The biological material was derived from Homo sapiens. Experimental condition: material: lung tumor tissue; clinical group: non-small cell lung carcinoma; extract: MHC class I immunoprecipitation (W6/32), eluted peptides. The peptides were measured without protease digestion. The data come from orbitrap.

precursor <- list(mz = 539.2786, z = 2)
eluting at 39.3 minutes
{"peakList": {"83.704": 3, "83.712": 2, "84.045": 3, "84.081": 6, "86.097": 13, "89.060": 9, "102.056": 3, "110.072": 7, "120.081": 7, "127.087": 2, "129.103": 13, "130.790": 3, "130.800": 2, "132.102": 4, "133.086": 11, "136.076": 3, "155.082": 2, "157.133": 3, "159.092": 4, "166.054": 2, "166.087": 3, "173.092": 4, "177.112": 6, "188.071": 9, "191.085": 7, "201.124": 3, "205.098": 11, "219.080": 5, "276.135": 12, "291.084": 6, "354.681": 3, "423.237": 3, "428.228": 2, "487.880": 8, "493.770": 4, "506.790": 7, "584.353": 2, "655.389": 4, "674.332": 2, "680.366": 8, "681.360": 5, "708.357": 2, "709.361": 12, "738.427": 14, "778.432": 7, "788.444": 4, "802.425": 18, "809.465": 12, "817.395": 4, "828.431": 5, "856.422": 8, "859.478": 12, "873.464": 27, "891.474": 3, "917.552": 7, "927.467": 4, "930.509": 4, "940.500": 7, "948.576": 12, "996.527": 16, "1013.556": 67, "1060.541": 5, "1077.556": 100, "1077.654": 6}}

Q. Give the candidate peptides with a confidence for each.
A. M(ox)AAERVKAW 0.99

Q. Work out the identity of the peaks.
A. 84.045 = Imm-E-H2O, 84.081 = Imm-K-NH3, 102.056 = Imm-E, 155.082 = b2-CH4SO, 159.092 = Imm-W, 191.085 = a2, 205.098 = y1, 219.080 = b2, 276.135 = y2, 428.228 = b8-H2O^2, 674.332 = b6, 738.427 = b7-CH4SO, 788.444 = y6, 802.425 = b7, 809.465 = b8-CH4SO, 859.478 = y7, 873.464 = b8, 930.509 = y8, 1077.556 = p

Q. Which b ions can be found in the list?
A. b2, b6, b7 and b8.

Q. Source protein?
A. Nurim (NRM, Q8IXM6), residues 80 to 88.

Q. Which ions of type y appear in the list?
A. y1, y2, y6, y7 and y8.

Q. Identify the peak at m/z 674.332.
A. m/z 674.332 is assigned as b6, that is, the first 6 residues (MAAERV), charge 1+.